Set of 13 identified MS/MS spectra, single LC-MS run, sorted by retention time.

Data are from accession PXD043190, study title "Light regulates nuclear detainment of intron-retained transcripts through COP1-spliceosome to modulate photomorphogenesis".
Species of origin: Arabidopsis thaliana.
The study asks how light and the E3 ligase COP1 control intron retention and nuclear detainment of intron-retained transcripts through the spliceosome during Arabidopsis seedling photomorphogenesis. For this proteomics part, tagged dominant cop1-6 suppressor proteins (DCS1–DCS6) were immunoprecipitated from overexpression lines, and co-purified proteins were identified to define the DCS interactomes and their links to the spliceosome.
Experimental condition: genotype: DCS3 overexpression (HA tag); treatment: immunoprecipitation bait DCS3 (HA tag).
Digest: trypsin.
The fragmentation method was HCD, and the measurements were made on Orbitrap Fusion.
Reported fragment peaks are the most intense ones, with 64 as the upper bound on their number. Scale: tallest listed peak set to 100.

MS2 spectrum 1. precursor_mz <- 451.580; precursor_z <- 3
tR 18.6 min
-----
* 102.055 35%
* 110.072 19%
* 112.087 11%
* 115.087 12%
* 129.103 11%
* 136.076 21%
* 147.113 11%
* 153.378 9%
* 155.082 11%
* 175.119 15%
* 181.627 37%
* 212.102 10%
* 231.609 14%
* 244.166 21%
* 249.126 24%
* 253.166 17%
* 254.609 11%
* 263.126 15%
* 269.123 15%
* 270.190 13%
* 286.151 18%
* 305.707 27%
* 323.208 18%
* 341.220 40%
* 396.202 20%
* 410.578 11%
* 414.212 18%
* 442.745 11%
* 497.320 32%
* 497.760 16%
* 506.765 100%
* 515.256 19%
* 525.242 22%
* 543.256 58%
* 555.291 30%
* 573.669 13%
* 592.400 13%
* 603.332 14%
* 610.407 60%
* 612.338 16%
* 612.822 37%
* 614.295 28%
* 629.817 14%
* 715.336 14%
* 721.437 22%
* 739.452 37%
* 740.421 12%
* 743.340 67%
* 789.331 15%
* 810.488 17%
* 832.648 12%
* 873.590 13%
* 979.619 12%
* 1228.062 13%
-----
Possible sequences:
- ERQEAEIRPPK	99%
Mods: none
Interpreted peaks:
147.113 → y1
244.166 → y2
341.220 → y3
497.320 → y4
610.407 → y5
305.707 → y5(2+)
739.452 → y6
810.488 → y7
286.151 → b2
414.212 → b3
543.256 → b4
614.295 → b5
743.340 → b6
506.765 → b8(2+)
555.291 → b9(2+)
129.103 → y1-H2O
323.208 → y3-H2O
721.437 → y6-H2O
269.123 → b2-NH3
396.202 → b3-H2O
525.242 → b4-H2O
263.126 → b4-H2O(2+)
497.760 → b8-H2O(2+)
102.055 → a1
715.336 → a6
112.087 → immonium R-NH3

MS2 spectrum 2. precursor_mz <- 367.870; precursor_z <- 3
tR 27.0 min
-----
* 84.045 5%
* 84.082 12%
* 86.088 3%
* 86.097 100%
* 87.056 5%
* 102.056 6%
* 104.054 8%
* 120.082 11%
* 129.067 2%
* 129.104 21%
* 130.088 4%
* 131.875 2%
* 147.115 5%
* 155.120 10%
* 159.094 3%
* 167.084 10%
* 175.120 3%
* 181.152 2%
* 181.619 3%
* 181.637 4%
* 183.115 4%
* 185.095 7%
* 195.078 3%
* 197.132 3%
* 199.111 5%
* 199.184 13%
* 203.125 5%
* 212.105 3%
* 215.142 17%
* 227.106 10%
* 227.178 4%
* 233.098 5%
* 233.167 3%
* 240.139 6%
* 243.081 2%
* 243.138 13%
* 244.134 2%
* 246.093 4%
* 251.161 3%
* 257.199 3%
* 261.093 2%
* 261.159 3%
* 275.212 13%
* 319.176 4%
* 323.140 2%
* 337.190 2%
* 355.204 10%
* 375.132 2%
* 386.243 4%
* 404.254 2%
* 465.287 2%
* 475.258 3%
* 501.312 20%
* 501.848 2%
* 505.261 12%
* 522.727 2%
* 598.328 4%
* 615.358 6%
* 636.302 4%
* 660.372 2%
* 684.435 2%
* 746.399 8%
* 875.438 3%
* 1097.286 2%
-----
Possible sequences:
- ILEMNPEKK	99%
Mods: none
From protein: Fe-S cluster assembly factor HCF101, chloroplastic (HCF101, Q6STH5)
Position in protein: 230-238
Interpreted peaks:
147.115 → y1
275.212 → y2
404.254 → y3
501.312 → y4
251.161 → y4(2+)
615.358 → y5
746.399 → y6
875.438 → y7
227.178 → b2
129.104 → y1-H2O
130.088 → y1-NH3
257.199 → y2-H2O
386.243 → y3-H2O
598.328 → y5-NH3
199.184 → a2
199.111 → int. PE-CO
212.105 → int. NP
215.142 → int. LE-CO
227.106 → int. PE
233.098 → int. EM-CO
243.081 → int. EM-H2O
243.138 → int. LE
246.093 → int. MN
261.093 → int. EM
337.190 → int. PEK-H2O
355.204 → int. PEK
84.045 → immonium E-H2O
84.082 → immonium K-NH3
86.097 → immonium L/I
87.056 → immonium N
102.056 → immonium E
104.054 → immonium M

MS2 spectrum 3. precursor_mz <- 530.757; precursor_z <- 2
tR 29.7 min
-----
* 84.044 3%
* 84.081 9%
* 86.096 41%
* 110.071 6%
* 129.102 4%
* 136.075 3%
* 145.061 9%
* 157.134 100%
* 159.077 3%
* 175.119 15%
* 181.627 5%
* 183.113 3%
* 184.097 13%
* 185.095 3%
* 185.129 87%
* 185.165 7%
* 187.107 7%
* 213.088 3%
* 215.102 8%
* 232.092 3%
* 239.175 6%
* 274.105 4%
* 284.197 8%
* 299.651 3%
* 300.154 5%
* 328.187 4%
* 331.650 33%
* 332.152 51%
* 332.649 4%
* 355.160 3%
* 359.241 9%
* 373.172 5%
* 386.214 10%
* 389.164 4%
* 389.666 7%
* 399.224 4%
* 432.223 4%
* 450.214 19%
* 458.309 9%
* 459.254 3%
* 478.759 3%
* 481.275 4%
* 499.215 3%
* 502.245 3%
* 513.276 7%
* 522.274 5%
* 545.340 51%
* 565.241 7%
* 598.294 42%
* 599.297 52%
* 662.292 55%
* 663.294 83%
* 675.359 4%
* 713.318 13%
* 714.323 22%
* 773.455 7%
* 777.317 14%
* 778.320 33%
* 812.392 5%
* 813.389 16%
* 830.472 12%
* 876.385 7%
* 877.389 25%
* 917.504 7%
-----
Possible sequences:
- ALVDPDGAM(+15.99)R	99%
Mods: oxidation on M9
Interpreted peaks:
175.119 → y1
450.214 → y4
565.241 → y5
662.292 → y6
331.650 → y6(2+)
777.317 → y7
389.164 → y7(2+)
876.385 → y8
185.129 → b2
284.197 → b3
399.224 → b4
386.214 → y4-CH4SO
598.294 → y6-CH4SO
299.651 → y6-CH4SO(2+)
713.318 → y7-CH4SO
812.392 → y8-CH4SO
157.134 → a2
328.187 → int. LVD
86.096 → immonium L/I

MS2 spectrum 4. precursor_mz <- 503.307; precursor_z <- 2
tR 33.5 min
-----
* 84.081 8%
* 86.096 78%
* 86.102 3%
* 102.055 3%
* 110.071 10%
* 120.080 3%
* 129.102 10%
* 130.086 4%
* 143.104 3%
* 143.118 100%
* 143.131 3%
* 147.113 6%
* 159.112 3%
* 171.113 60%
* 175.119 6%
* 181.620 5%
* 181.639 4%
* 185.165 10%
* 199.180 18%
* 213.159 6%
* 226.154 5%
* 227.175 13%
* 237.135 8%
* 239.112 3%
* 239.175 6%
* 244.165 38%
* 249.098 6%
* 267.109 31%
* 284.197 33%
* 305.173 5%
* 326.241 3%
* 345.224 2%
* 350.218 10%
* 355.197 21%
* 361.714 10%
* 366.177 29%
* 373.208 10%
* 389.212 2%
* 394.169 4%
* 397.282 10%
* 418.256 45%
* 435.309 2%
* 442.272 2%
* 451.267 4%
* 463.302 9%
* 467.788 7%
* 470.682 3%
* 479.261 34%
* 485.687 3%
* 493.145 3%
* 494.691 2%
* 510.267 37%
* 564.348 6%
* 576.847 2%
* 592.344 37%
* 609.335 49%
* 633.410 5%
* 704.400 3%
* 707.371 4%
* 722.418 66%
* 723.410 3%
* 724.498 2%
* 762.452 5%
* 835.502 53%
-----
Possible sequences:
- AVILVHEPK	99%
Mods: none
Interpreted peaks:
147.113 → y1
244.165 → y2
373.208 → y3
510.267 → y4
609.335 → y5
305.173 → y5(2+)
722.418 → y6
361.714 → y6(2+)
835.502 → y7
418.256 → y7(2+)
467.788 → y8(2+)
171.113 → b2
284.197 → b3
397.282 → b4
633.410 → b6
762.452 → b7
129.102 → y1-H2O
130.086 → y1-NH3
226.154 → y2-H2O
355.197 → y3-H2O
143.118 → a2
185.165 → int. VI-CO
199.180 → int. IL-CO
213.159 → int. VI
227.175 → int. IL
237.135 → int. VH
239.112 → int. HE-CO
249.098 → int. HE-H2O
267.109 → int. HE
326.241 → int. VIL
350.218 → int. LVH
366.177 → int. VHE
463.302 → int. ILVH
479.261 → int. LVHE
84.081 → immonium K-NH3
86.096 → immonium L/I
102.055 → immonium E
110.071 → immonium H

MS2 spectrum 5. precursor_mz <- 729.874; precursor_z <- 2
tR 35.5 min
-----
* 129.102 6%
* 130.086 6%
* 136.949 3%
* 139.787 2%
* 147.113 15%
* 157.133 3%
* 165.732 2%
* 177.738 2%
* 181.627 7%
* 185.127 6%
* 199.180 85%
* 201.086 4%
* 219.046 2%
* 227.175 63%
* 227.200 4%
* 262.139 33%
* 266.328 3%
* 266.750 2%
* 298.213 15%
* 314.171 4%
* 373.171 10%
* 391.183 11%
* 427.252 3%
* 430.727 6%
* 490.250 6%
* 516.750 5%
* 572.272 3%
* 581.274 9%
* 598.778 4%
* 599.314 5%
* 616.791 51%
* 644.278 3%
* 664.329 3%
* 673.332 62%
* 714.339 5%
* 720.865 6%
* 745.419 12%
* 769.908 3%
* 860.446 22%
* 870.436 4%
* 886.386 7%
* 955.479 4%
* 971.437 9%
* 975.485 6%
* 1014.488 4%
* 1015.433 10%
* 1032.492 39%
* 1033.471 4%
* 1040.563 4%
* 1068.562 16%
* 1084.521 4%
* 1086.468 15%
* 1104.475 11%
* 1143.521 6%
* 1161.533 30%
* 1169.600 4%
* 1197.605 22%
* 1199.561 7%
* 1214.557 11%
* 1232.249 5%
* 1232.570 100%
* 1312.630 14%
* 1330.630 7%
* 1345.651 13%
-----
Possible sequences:
- ILAEGDDRVVEDK	99%
Mods: none
Interpreted peaks:
147.113 → y1
262.139 → y2
391.183 → y3
490.250 → y4
745.419 → y6
860.446 → y7
430.727 → y7(2+)
975.485 → y8
1032.492 → y9
516.750 → y9(2+)
1161.533 → y10
581.274 → y10(2+)
1232.570 → y11
616.791 → y11(2+)
1345.651 → y12
673.332 → y12(2+)
227.175 → b2
298.213 → b3
427.252 → b4
714.339 → b7
870.436 → b8
1068.562 → b10
1197.605 → b11
1312.630 → b12
129.102 → y1-H2O
130.086 → y1-NH3
373.171 → y3-H2O
1014.488 → y9-H2O
1143.521 → y10-H2O
572.272 → y10-H2O(2+)
1214.557 → y11-H2O
664.329 → y12-H2O(2+)
199.180 → a2
720.865 → parent-H2O(2+)
157.133 → int. LA-CO
185.127 → int. LA
201.086 → int. AE
314.171 → int. LAE

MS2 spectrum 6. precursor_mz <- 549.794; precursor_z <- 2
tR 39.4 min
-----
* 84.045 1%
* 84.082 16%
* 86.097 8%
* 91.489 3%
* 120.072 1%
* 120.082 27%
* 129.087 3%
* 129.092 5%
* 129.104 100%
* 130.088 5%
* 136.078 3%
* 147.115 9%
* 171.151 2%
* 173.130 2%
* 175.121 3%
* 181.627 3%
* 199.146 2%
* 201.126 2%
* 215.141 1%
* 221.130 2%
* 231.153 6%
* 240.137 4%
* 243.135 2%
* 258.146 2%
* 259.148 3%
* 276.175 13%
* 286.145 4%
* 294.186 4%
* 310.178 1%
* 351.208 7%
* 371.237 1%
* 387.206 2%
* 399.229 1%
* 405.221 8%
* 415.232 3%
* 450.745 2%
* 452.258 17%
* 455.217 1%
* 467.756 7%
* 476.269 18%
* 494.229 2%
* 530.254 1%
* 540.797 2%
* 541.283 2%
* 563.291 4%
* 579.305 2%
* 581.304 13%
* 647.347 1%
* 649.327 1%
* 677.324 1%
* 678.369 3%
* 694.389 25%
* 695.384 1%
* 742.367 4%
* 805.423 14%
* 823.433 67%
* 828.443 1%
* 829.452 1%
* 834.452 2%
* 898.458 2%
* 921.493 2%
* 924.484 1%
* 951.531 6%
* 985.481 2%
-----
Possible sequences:
- FKEIETGFK	99%
Mods: none
Interpreted peaks:
147.115 → y1
294.186 → y2
351.208 → y3
452.258 → y4
581.304 → y5
694.389 → y6
823.433 → y7
951.531 → y8
476.269 → y8(2+)
276.175 → b2
405.221 → b3
647.347 → b5
805.423 → b7
129.104 → y1-H2O
130.088 → y1-NH3
563.291 → y5-H2O
467.756 → y8-NH3(2+)
259.148 → b2-NH3
387.206 → b3-H2O
540.797 → parent-H2O(2+)
371.237 → int. KEI
84.045 → immonium E-H2O
84.082 → immonium K-NH3
86.097 → immonium L/I
120.082 → immonium F

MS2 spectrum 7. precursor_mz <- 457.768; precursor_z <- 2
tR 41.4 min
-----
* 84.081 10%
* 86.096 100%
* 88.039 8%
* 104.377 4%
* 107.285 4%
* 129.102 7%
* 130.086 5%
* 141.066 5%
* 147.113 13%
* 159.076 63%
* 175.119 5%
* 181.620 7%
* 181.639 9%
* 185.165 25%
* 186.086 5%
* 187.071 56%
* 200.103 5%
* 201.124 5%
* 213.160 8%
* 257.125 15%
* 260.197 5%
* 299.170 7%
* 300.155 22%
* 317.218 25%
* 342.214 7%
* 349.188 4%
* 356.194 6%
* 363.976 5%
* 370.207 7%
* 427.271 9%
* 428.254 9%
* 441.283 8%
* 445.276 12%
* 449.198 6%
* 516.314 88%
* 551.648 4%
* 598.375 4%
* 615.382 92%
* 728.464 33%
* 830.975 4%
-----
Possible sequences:
- DALVAQGLK	99%
Mods: none
Interpreted peaks:
147.113 → y1
260.197 → y2
317.218 → y3
445.276 → y4
516.314 → y5
615.382 → y6
728.464 → y7
187.071 → b2
300.155 → b3
129.102 → y1-H2O
130.086 → y1-NH3
428.254 → y4-NH3
88.039 → a1
159.076 → a2
185.165 → int. LV-CO
186.086 → int. QG
200.103 → int. AQ
213.160 → int. LV
257.125 → int. AQG
299.170 → int. VAQ
356.194 → int. VAQG
370.207 → int. AQGL
84.081 → immonium K-NH3
86.096 → immonium L/I

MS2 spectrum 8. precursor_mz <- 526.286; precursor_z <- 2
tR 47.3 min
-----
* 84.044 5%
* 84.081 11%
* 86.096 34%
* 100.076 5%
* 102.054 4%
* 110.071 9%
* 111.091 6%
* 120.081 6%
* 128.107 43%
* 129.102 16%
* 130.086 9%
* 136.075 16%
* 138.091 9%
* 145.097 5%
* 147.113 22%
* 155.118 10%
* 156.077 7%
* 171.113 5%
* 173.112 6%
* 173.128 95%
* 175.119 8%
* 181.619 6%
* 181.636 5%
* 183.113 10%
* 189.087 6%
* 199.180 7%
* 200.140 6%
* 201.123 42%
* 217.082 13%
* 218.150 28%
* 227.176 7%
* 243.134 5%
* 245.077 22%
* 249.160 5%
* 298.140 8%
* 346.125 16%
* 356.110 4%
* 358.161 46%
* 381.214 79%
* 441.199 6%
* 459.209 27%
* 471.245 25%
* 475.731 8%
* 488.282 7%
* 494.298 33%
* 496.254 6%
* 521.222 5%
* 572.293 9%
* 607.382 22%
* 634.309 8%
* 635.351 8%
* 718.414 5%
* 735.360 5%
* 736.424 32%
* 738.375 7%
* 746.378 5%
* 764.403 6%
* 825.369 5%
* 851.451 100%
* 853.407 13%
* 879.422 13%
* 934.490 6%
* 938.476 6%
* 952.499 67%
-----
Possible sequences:
- VTDELIYAK	99%
Mods: none
Interpreted peaks:
147.113 → y1
218.150 → y2
381.214 → y3
494.298 → y4
607.382 → y5
736.424 → y6
851.451 → y7
952.499 → y8
201.123 → b2
129.102 → y1-H2O
130.086 → y1-NH3
200.140 → y2-H2O
718.414 → y6-H2O
934.490 → y8-H2O
183.113 → b2-H2O
298.140 → b3-H2O
173.128 → a2
189.087 → int. TD-CO
199.180 → int. LI-CO
217.082 → int. TD
227.176 → int. LI
243.134 → int. EL
245.077 → int. DE
346.125 → int. TDE
358.161 → int. DEL
459.209 → int. TDEL
471.245 → int. DELI
84.044 → immonium E-H2O
84.081 → immonium K-NH3
86.096 → immonium L/I
102.054 → immonium E
136.075 → immonium Y

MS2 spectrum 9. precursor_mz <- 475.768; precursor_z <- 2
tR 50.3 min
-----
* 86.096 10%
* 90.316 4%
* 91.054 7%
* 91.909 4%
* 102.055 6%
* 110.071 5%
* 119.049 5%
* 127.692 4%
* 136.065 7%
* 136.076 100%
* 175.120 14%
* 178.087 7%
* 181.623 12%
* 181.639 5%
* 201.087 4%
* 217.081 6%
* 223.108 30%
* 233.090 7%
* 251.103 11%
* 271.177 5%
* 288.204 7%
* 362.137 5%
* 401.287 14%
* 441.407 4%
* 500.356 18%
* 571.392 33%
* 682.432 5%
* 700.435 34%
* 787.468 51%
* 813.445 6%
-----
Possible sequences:
- YSEAVLLR	99%
Mods: none
Interpreted peaks:
175.120 → y1
288.204 → y2
401.287 → y3
500.356 → y4
571.392 → y5
700.435 → y6
787.468 → y7
251.103 → b2
271.177 → y2-NH3
682.432 → y6-H2O
233.090 → b2-H2O
362.137 → b3-H2O
223.108 → a2
201.087 → int. EA
217.081 → int. SE
86.096 → immonium L/I
102.055 → immonium E
136.076 → immonium Y

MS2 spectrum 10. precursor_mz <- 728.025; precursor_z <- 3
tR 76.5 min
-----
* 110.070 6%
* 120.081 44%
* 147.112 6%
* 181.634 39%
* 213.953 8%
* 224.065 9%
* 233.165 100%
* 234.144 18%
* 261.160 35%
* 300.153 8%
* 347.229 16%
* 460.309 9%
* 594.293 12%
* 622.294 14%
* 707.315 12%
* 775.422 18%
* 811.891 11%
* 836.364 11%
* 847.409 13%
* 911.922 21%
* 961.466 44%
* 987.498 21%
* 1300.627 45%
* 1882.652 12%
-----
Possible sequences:
- FIVEAANHPTDPDADEILSK	99%
Mods: none
Interpreted peaks:
147.112 → y1
234.144 → y2
347.229 → y3
460.309 → y4
775.422 → y7
987.498 → y9
1300.627 → y12
811.891 → y15(2+)
847.409 → y16(2+)
911.922 → y17(2+)
961.466 → y18(2+)
261.160 → b2
233.165 → a2
300.153 → int. VEA
110.070 → immonium H
120.081 → immonium F

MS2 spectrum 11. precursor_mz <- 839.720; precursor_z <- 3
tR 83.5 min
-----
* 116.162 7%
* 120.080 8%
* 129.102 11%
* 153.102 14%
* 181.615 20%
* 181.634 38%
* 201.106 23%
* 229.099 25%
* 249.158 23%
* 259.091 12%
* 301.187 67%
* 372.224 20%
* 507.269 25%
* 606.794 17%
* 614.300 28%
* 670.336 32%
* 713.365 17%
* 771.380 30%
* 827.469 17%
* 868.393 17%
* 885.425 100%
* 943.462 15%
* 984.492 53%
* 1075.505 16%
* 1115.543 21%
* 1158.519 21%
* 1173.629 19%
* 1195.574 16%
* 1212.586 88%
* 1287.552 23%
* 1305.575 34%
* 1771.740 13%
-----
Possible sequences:
- IYEAHVGMSSTEPMVNTYANFR	90%
Mods: none
Interpreted peaks:
507.269 → y4
670.336 → y5
771.380 → y6
885.425 → y7
984.492 → y8
1115.543 → y9
1212.586 → y10
606.794 → y10(2+)
614.300 → b5
713.365 → b6
1075.505 → b10
1305.575 → b12
868.393 → y7-NH3
1195.574 → y10-NH3
1158.519 → b11-H2O
1287.552 → b12-H2O
249.158 → a2
201.106 → int. PM-CO
229.099 → int. PM
120.080 → immonium F

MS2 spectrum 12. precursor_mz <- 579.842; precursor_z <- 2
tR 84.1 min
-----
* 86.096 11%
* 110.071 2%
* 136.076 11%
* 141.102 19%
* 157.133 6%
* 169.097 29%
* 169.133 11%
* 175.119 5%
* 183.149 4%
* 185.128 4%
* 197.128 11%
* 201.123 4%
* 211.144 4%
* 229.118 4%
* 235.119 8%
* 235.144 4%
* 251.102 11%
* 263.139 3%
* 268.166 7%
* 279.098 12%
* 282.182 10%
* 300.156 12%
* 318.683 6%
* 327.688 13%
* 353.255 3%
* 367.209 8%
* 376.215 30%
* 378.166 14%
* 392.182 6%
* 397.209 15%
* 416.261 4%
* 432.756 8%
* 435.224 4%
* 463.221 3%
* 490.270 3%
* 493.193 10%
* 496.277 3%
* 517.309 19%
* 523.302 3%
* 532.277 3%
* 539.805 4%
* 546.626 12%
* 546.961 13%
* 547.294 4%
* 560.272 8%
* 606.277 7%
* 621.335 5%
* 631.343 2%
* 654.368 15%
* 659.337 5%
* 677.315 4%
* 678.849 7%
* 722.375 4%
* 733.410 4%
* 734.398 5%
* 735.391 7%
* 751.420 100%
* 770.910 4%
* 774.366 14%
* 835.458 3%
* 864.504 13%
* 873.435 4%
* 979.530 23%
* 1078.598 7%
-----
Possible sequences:
- IPLILEVM(+15.99)SK	90%
Mods: oxidation on M8
Interpreted peaks:
722.375 → y6
835.458 → y7
523.302 → y9(2+)
211.144 → b2
463.221 → y4-NH3
183.149 → a2
86.096 → immonium L/I
Likely also present: VPALDYVDIPHTQIR/3 at m/z 579.65, with y1 175.119, b2 197.128, b3 268.166, y3 416.261, b5 496.277, y4 517.309, y5 654.368, b6 659.337, y6 751.420, y7 864.504, b8 873.435, y8 979.530, y9 1078.598

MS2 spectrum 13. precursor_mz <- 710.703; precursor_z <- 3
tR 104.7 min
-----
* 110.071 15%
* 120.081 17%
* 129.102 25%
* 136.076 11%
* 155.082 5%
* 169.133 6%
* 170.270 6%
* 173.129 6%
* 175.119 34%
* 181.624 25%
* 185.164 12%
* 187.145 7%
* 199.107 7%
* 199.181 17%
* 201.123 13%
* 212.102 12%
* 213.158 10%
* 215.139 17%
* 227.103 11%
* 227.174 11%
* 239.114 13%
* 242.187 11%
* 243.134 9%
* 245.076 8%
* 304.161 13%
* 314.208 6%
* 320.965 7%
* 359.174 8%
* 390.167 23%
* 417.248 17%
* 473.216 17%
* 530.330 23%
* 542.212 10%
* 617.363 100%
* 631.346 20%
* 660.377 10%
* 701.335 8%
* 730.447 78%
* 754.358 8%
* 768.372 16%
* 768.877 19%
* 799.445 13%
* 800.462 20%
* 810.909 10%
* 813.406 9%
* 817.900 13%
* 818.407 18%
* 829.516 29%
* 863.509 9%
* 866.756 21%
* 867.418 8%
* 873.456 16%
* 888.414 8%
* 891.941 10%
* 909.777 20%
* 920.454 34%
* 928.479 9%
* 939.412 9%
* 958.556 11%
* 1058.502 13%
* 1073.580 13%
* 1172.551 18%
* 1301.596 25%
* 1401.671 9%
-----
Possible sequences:
- KLPEYPAEEDEVLSLLER	99%
Mods: none
Interpreted peaks:
175.119 → y1
304.161 → y2
417.248 → y3
530.330 → y4
617.363 → y5
730.447 → y6
829.516 → y7
958.556 → y8
1073.580 → y9
242.187 → b2
631.346 → b5
799.445 → b7
928.479 → b8
1172.551 → b10
1301.596 → b11
173.129 → int. LS-CO
185.164 → int. VL-CO
199.107 → int. PE-CO
199.181 → int. LL-CO
201.123 → int. LS
213.158 → int. VL
215.139 → int. LE-CO
227.103 → int. PE
227.174 → int. LL
243.134 → int. LE
245.076 → int. ED
314.208 → int. LSL
390.167 → int. PEY
542.212 → int. PAEED
136.076 → immonium Y